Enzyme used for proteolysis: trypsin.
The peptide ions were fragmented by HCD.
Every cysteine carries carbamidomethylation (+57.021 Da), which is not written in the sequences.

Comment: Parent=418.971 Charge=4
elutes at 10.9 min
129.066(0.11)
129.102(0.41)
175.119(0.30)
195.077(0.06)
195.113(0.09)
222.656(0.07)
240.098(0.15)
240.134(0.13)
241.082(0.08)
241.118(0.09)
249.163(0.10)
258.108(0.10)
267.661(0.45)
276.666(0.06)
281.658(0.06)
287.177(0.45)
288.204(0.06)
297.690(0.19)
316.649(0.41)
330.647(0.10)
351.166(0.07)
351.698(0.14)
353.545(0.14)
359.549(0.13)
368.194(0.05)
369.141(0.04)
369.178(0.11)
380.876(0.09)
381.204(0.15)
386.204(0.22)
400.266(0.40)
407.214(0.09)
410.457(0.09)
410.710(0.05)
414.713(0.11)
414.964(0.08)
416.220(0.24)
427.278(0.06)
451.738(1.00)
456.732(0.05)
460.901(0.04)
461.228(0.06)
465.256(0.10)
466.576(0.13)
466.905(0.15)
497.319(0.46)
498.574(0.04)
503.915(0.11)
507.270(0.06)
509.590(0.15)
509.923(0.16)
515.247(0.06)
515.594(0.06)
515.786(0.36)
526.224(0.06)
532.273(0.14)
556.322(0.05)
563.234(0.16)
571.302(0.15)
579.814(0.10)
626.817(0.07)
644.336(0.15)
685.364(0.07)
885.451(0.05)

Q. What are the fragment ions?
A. [(175.119, "y1"), (288.204, "y2"), (222.656, "y3^2+"), (287.177, "y4^2+"), (351.698, "y5^2+"), (416.220, "y6^2+"), (451.738, "y7^2+"), (515.786, "y8^2+"), (579.814, "y9^2+"), (644.336, "y10^2+"), (515.594, "y12^3+"), (386.204, "b3"), (515.247, "b4"), (427.278, "y3-NH3"), (556.322, "y4-NH3"), (685.364, "y5-NH3"), (407.214, "y6-H2O^2+"), (885.451, "y7-NH3"), (507.270, "y8-NH3^2+"), (571.302, "y9-NH3^2+"), (240.134, "b2-H2O"), (241.118, "b2-NH3"), (368.194, "b3-H2O"), (369.178, "b3-NH3"), (414.713, "precursor-NH3^4+"), (240.098, "int(EQ-H2O)"), (258.108, "int(EQ)"), (414.964, "precursor-NH3^4+ 13C")]

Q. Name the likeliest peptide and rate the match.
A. KEQEQKAEEERIR - 99%

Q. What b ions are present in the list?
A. b3 and b4.

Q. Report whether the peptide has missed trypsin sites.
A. 3, on the C-terminal side of K1, K6 and R11.

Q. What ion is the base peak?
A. The ion at m/z 451.738 is y7^2+, corresponding to the last 7 residues (AEEERIR), charge 2+.